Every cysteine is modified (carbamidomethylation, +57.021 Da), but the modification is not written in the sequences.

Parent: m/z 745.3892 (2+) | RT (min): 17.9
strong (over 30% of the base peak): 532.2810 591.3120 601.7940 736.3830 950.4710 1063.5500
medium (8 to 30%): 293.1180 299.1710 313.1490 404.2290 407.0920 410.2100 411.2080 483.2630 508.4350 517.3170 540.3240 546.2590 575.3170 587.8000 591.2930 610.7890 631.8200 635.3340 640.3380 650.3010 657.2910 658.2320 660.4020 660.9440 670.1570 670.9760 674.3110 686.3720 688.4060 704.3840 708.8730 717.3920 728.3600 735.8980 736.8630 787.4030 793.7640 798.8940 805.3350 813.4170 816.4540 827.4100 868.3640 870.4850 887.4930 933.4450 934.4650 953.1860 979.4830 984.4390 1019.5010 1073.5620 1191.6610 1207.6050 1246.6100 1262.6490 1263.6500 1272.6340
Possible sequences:
  QVAQLYLQQENR: 0.99
Modifications: none | Molecular formula: C64H104N20O21 | Bond coverage: 7 of 11 | Measured neutral mass: 1488.764 Da | Residues whose order the peaks leave open: Q1-V2, Q9-R12
Matched peaks: 546.2590 [y4+], 674.3110 [y5+ +Q], 787.4030 [y6+ +L], 950.4710 [y7+ +Y], 1063.5500 [y8+ +L], 532.2810 [y8++], 1262.6490 [y10+ +AQ], 631.8200 [y10++], 299.1710 [b3+ +QVA], 540.3240 [b5+ +QL], 816.4540 [b7+ +YL], 657.2910 [y5-NH3+], 933.4450 [y7-NH3+], 587.8000 [y9-NH3++], 410.2100 [b4-NH3+], 736.3830 [parent-H2O++]

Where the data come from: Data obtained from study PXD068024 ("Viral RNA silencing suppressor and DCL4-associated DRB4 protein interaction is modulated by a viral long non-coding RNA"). Sample: Nicotiana benthamiana. Recorded for this sample: material: leaf; treatment: TurboID-EYFP-p14 (bait); extract: streptavidin enrichment of biotinylated proteins; dose: 200 µM biotin; time: 40 h post-infiltration plus 6 h biotin; method: timsTOF Pro 2, DDA. The enzyme used for digestion was trypsin.